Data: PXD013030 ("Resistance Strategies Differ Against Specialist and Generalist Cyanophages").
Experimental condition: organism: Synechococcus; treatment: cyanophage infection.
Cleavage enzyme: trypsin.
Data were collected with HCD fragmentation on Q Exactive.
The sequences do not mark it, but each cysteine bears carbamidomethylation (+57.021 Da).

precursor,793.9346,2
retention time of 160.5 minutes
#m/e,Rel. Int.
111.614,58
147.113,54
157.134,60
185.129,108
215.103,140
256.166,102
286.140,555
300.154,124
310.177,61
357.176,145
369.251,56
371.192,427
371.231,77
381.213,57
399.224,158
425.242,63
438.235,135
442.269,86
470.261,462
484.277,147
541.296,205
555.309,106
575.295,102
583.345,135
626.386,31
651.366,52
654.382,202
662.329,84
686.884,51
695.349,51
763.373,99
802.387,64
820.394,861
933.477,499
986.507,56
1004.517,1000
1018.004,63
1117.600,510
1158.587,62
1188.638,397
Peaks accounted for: y1 +K 147.113; y2 +Y 310.177; y3 +A 381.213; y4 +G 438.235; y5 +H 575.295; y6 +S 662.329; y7 +T 763.373; y8 +G 820.394; y9 +I 933.477; y10 +A 1004.517; y11 +I 1117.600; y12 +A 1188.638; y13²⁺ +L 651.366; y14²⁺ +A 686.884; b2 +VD 215.103; b3 +A 286.140; b4 +L 399.224; b5 +A 470.261; b6 +I 583.345; b7 +A 654.382; y8-H2O 802.387; y10-H2O 986.507; a4 371.231; a5 442.269; a7 626.386; int(AL-CO) 157.134; int(AL) 185.129; int(ALA) 256.166; int(DAL) 300.154; int(ALAI) 369.251; int(DALA) 371.192
Possible identities: {"VDALAIAIGTSHGAYK": "99%"}
Intensity explained: 88%
Backbone bonds with an ion: 14 of 15
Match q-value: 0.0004